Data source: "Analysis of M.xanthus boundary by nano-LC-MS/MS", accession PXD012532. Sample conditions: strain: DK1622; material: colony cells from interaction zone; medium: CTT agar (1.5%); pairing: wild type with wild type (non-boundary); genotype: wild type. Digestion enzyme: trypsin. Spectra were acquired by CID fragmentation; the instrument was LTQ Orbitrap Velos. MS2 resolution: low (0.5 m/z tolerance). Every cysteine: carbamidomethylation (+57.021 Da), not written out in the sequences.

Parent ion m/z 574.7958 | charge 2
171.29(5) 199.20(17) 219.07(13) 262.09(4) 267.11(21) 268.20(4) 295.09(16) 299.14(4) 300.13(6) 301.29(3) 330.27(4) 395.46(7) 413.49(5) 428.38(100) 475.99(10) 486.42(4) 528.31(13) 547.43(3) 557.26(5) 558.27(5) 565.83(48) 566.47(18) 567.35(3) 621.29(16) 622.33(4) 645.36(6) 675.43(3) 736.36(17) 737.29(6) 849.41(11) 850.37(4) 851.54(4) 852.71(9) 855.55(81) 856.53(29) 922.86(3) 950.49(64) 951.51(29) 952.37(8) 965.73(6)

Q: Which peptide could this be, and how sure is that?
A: VVTLDPFDDK
Match confidence: firm
Alternative assignments: none in contention

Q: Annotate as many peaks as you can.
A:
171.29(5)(a2) 199.20(17)(b2) 219.07(13)(?) 262.09(4)(y2) 267.11(21)(?) 268.20(4)(?) 295.09(16)(?) 299.14(4)(?) 300.13(6)(b3) 301.29(3)(?) 330.27(4)(?) 395.46(7)(?) 413.49(5)(?) 428.38(100)(?) 475.99(10)(y8^2+) 486.42(4)(?) 528.31(13)(b5) 547.43(3)(?) 557.26(5)(?) 558.27(5)(?) 565.83(48)(prec-H2O^2+) 566.47(18)(?) 567.35(3)(?) 621.29(16)(y5) 622.33(4)(y5 isotope) 645.36(6)(?) 675.43(3)(?) 736.36(17)(y6) 737.29(6)(y6 isotope) 849.41(11)(y7) 850.37(4)(y7 isotope) 851.54(4)(?) 852.71(9)(?) 855.55(81)(?) 856.53(29)(?) 922.86(3)(?) 950.49(64)(y8) 951.51(29)(y8 isotope) 952.37(8)(?) 965.73(6)(?)